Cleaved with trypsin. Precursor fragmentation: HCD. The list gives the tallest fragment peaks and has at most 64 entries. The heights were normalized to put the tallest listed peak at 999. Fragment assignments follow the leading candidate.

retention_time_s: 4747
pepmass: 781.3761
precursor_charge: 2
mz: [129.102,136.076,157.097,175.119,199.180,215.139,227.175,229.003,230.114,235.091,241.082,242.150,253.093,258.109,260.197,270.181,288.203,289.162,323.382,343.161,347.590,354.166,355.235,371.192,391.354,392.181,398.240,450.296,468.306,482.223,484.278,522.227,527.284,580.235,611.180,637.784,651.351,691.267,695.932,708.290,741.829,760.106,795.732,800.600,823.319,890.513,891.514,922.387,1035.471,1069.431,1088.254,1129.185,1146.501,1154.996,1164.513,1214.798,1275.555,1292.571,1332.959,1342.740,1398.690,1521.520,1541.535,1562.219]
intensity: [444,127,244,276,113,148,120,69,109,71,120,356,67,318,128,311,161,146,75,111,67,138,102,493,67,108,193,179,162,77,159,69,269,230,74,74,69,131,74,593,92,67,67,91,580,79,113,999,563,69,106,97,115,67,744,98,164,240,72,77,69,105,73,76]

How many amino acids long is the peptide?
The peptide is 12 residues long.

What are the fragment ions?
| m/z | ion |
|---|---|
| 175.12 | y1+ |
| 289.16 | y2+ |
| 580.24 | y4+ |
| 708.29 | y5+ |
| 823.32 | y6+ |
| 922.39 | y7+ |
| 1035.47 | y8+ |
| 1164.51 | y9+ |
| 1292.57 | y10+ |
| 157.10 | b1+ |
| 270.18 | b2+ |
| 398.24 | b3+ |
| 527.28 | b4+ |
| 691.27 | y5-NH3+ |
| 1146.50 | y9-H2O+ |
| 1275.56 | y10-NH3+ |
| 637.78 | y10-H2O++ |
| 129.10 | a1+ |
| 230.11 | internal QE-CO |
| 242.15 | internal LQ |
| 258.11 | internal QE |
| 343.16 | internal VDQ |
| 371.19 | internal LQE |
| 484.28 | internal LQEI |

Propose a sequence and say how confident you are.
[+43.0058]-LLQEIVDQC[+57.0215]MNR
Estimated confidence: 0.99

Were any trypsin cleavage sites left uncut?
No.